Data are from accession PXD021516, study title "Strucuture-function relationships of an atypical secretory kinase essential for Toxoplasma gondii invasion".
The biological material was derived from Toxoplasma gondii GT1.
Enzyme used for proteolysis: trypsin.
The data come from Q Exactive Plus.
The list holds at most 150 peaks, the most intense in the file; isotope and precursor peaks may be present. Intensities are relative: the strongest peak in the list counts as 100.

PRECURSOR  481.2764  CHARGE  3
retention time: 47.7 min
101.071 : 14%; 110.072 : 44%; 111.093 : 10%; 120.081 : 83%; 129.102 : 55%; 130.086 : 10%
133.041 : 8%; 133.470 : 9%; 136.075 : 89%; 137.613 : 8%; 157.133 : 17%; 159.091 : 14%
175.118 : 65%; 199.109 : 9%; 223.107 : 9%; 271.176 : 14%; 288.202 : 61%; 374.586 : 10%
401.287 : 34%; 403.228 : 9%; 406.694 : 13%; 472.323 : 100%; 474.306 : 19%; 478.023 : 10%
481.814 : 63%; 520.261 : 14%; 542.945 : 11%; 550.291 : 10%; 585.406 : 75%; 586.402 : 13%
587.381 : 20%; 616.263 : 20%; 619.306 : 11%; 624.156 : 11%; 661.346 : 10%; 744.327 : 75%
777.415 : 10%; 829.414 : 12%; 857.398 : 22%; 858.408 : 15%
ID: ATDRGDQLLALLR (prob. 99%)
Mods: none
Monoisotopic mass: 1440.8049 Da
Explained intensity: 42%
Bonds covered: 7 of 12
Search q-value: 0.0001
Protein's organism: Toxoplasma gondii
Residues whose order the peaks leave open: A1-D6
Fragment annotation:
* 472.323 = y4+
* 585.406 = y5+
* 744.327 = b7+
* 175.118 = y1+
* 288.202 = y2+
* 401.287 = y3+
* 616.263 = b6+
* 101.071 = immonium Q
* 271.176 = y2-NH3+